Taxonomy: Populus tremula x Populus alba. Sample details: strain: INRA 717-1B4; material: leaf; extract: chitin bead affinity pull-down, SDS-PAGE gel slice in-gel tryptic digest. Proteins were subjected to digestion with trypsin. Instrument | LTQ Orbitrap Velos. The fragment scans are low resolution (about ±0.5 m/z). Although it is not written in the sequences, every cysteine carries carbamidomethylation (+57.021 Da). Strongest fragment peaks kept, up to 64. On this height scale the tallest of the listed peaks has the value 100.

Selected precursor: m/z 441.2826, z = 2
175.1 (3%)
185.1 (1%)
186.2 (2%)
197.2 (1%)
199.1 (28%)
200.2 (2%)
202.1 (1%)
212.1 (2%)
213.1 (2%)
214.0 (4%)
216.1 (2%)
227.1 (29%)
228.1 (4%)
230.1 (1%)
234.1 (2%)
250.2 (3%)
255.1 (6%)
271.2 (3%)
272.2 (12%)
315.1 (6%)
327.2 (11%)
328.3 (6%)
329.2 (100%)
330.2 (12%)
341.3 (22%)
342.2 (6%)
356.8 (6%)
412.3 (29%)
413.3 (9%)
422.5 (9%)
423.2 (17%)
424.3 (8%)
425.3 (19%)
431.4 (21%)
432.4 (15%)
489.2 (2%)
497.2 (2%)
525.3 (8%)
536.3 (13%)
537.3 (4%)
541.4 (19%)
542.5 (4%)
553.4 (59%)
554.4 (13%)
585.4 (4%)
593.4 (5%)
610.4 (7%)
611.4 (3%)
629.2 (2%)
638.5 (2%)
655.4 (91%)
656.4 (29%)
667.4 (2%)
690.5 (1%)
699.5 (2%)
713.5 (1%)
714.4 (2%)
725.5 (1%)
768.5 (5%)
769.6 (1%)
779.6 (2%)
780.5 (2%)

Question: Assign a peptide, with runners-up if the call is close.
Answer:
1) LLNVLGPR, 0.99

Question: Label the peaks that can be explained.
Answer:
| m/z | ion |
|---|---|
| 175.1 | y_1 |
| 272.2 | y_2 |
| 329.2 | y_3 |
| 541.4 | y_5 |
| 271.2 | y_5^2 |
| 655.4 | y_6 |
| 768.5 | y_7 |
| 227.1 | b_2 |
| 341.3 | b_3 |
| 553.4 | b_5 |
| 610.4 | b_6 |
| 255.1 | y_2-17 |
| 425.3 | y_4-17 |
| 423.2 | b_4-17 |
| 536.3 | b_5-17 |
| 593.4 | b_6-17 |
| 199.1 | a_2 |
| 412.3 | a_4 |
| 537.3 | b_5-17 M+1 |
| 542.5 | y_5 M+1 |
| 554.4 | b_5 M+1 |
| 611.4 | b_6 M+1 |
| 656.4 | y_6 M+1 |
| 769.6 | y_7 M+1 |